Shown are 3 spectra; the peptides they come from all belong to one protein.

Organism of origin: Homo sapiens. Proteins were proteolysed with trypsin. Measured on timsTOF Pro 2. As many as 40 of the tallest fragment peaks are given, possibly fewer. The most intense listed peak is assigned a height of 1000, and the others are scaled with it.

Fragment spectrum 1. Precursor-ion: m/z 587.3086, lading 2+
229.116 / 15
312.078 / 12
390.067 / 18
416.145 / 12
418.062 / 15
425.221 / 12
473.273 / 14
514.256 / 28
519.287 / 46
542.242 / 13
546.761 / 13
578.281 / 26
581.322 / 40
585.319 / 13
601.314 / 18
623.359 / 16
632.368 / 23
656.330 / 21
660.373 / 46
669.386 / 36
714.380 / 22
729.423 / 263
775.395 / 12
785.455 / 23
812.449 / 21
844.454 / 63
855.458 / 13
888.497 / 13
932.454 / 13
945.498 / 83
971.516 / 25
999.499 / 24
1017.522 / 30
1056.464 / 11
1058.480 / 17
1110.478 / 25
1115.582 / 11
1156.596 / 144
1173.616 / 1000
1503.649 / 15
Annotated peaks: 519.287: y4, 632.368: y5, 729.423: y6, 844.454: y7, 945.498: y8, 229.116: b2, 542.242: b5, 999.499: b9
Proposed peptide: DLTDPISKER
Match probability: 99%
Other candidates: none in contention

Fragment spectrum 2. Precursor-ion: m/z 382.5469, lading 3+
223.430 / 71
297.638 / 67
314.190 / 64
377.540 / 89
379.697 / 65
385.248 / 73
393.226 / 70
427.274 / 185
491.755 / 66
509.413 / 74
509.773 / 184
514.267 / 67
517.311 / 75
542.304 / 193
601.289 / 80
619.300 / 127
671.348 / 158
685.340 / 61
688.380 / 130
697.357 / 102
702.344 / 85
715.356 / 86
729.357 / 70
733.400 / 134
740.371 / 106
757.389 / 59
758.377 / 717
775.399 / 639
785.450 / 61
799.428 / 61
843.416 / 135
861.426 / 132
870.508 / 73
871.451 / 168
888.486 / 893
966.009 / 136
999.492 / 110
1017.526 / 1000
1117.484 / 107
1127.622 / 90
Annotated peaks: 688.380: y5, 775.399: y6, 888.486: y7, 1017.526: y8, 702.344: b6, 314.190: y2-NH3, 427.274: y3-NH3, 542.304: y4-NH3, 671.348: y5-NH3, 757.389: y6-H2O, 758.377: y6-NH3, 379.697: y6-NH3(2+), 871.451: y7-NH3
Proposed peptide: KELSEDIRR
Match probability: 99%
Other candidates: none in contention

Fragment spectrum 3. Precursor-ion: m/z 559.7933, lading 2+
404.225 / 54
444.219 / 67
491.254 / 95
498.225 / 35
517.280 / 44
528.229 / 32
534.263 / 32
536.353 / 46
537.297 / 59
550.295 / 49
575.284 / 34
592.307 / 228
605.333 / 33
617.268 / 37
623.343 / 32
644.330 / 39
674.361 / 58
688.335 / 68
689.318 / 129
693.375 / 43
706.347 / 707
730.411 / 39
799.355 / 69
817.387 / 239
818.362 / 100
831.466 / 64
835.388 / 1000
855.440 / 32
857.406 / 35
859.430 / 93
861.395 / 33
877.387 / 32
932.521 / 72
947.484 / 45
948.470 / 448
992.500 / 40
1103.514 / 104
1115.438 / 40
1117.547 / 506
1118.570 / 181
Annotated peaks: 404.225: y3, 491.254: y4, 592.307: y5, 706.347: y6, 835.388: y7, 948.470: y8, 575.284: y5-NH3, 688.335: y6-H2O, 689.318: y6-NH3, 817.387: y7-H2O, 818.362: y7-NH3
Proposed peptide: GLIENTSTQR
Match probability: 99%
Other candidates: none in contention

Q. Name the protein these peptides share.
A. Envoplakin (EVPL, Q92817).